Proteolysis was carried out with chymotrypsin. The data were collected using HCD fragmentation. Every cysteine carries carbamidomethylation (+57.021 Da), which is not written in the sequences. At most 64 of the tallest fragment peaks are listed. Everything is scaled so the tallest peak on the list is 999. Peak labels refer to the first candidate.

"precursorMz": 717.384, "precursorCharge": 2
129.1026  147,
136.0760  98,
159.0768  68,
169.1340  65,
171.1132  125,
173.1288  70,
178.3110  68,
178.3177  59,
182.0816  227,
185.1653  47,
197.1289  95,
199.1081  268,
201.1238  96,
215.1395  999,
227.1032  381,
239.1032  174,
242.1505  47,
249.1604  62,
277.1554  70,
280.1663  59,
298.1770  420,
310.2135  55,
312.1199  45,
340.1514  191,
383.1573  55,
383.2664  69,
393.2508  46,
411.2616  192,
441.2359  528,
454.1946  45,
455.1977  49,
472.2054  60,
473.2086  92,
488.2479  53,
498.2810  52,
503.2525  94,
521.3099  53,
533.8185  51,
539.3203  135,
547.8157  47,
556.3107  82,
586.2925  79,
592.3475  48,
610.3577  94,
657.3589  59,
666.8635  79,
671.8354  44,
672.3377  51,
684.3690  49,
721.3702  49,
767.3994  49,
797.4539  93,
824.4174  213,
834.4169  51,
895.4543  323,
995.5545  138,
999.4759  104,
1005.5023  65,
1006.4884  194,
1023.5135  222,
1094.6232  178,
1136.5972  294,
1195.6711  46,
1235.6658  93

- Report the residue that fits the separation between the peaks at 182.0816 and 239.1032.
  Delta = 57.0216; match: glycine (G) (residue mass 57.0215).

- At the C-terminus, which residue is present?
  Y, tyrosine.

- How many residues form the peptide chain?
  Its length is 14 residues.

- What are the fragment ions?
  136.08 imm Y
159.08 internal TG
169.13 internal PV-CO
171.11 a2+
173.13 internal VT-CO
182.08 y1+
197.13 internal PV
199.11 b2+
201.12 internal VT
239.10 y2+
242.15 internal LQ
280.17 b3-H2O+
298.18 b3+
310.21 internal PVL
340.15 y3+
383.27 a4+
393.25 b4-H2O+
411.26 b4+
498.28 b10++
503.25 y10-H2O++
521.31 b5-H2O+
539.32 b5+
547.82 b11++
592.35 b6-H2O+
610.36 b6+
666.86 y13++
767.40 y7+
824.42 y8+
895.45 y9+
995.55 b10+
1005.50 y10-H2O+
1006.49 y10-NH3+
1023.51 y10+
1094.62 b11+
1136.60 y11+
1195.67 b12+
1235.67 y12+

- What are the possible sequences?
    TPVLQAGKAEVTGY 99%